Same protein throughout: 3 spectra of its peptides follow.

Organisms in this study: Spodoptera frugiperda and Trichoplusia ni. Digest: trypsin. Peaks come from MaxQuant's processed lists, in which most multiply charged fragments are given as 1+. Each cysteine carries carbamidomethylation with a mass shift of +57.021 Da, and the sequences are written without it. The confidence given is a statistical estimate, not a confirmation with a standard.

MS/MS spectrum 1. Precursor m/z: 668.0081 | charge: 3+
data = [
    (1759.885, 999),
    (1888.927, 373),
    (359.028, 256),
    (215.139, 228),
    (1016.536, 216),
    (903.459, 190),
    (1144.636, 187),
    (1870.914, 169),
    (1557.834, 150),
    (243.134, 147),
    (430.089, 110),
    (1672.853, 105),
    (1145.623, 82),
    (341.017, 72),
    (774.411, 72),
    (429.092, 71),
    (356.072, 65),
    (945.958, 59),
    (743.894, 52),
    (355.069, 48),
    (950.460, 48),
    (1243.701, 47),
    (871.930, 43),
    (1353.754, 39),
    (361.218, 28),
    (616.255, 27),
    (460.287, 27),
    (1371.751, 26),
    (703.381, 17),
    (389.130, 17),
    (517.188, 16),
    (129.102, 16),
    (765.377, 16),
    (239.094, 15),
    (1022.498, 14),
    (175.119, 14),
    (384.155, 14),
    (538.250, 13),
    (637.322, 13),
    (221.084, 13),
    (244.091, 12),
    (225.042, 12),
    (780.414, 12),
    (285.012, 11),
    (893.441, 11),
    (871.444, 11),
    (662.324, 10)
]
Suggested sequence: IESDADQVKIEANEVVSR (prob. 0.99)
Peak annotations: y1 = 175.119, a2 = 215.139, b2 = 243.134, int DQ = 244.091, y3 = 361.218, int SDAD = 389.130, y4 = 460.287, precursor-NH3 3+ = 662.324, y6 = 703.381, y13 2+ = 743.894, y7 = 774.411, y16-H2O 2+ = 871.444, y16-NH3 2+ = 871.930, y8 = 903.459, y9 = 1016.536, y10 = 1144.636, y11 = 1243.701, y12-H2O = 1353.754, y12 = 1371.751, y14 = 1557.834, y15 = 1672.853, y16 = 1759.885, y17-H2O = 1870.914, y17 = 1888.927

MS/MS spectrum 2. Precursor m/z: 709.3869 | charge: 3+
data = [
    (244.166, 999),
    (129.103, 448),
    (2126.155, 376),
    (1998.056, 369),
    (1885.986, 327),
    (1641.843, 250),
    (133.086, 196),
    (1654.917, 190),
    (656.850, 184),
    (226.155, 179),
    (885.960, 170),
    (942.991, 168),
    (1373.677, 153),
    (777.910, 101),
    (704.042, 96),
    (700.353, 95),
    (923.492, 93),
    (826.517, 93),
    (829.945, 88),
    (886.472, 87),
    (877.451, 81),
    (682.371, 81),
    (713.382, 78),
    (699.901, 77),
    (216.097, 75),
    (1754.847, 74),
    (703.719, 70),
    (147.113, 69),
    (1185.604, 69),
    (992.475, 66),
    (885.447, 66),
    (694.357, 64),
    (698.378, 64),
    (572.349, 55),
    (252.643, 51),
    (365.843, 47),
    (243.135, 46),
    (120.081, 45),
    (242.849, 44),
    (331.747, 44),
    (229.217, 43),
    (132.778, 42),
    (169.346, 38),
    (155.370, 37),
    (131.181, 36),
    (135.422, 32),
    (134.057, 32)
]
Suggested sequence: KLDDIRDQLSQLESQIPK (prob. 0.98)
Peak annotations: y1-H2O = 129.103, y1 = 147.113, int SQ = 216.097, y2-H2O = 226.155, int LE = 243.135, y2 = 244.166, y5 = 572.349, b11 2+ = 656.850, precursor-NH3 3+ = 703.719, b12 2+ = 713.382, b13 2+ = 777.910, b15 2+ = 885.447, y16 2+ = 942.991, b14 = 1641.843, y14 = 1654.917, y17 = 1998.056, precursor = 2126.155

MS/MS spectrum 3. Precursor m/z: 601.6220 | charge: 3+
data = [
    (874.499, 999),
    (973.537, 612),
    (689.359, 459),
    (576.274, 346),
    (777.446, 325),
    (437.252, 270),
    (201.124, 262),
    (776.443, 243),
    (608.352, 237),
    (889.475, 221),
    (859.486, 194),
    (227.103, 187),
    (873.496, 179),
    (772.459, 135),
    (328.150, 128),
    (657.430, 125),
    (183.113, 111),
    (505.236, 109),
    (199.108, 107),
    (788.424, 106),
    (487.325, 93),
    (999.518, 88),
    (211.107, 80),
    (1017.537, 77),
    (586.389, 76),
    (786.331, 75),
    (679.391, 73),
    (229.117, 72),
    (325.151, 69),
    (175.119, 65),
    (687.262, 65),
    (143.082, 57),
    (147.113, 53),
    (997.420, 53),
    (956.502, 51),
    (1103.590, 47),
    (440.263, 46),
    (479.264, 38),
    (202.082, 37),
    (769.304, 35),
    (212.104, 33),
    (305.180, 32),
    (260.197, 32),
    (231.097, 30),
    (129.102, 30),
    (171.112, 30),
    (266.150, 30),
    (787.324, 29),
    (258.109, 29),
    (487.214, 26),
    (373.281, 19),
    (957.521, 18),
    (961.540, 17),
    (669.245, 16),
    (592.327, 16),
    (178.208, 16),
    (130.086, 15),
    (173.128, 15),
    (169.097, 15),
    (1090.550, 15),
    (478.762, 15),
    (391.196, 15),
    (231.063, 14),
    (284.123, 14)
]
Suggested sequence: AADDAENVQTVIANTDR (prob. 0.99)
Peak annotations: b2 = 143.082, y1 = 175.119, b3 = 258.109, y3 = 391.196, y4 = 505.236, y5 = 576.274, b7-H2O = 669.245, b7 = 687.262, y6 = 689.359, b8-NH3 = 769.304, b8 = 786.331, y7 = 788.424, y8 = 889.475, b10-H2O = 997.420, y9-H2O = 999.518, y9 = 1017.537

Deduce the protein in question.
Laminin subunit beta-2 (LOC113508286, A0A7E5X3R8, Trichoplusia ni).